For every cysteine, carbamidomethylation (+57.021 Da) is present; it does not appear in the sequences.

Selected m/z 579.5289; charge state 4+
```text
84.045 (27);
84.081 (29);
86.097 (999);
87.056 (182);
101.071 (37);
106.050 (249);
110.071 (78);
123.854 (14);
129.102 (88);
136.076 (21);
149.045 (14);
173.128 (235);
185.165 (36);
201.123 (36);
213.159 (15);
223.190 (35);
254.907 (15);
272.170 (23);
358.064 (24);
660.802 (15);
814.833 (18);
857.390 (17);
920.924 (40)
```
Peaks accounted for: 106.050 is y1, 201.123 is b2, 920.924 is b16++, 173.128 is a2, 84.045 is imm. E-H2O, 84.081 is imm. K-NH3, 86.097 is imm. L/I, 87.056 is imm. N, 101.071 is imm. Q, 110.071 is imm. H
Candidate peptides:
1) SIDSHKDIEEAAREMQAANIS - 0.60
2) something unlisted - 0.40
Measured neutral mass: 2314.086 Da

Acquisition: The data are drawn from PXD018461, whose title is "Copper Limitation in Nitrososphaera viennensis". The sample was sourced from Nitrososphaera viennensis EN76. Experimental condition: strain: EN76; material: cells; treatment: copper limitation (TETA chelator); time: 13 days; extract: TRIzol protein extract. The proteins had been digested by trypsin. The data come from Q Exactive Plus. Fragment m/z values are singly charged equivalents where a charge could be assigned, and as recorded otherwise.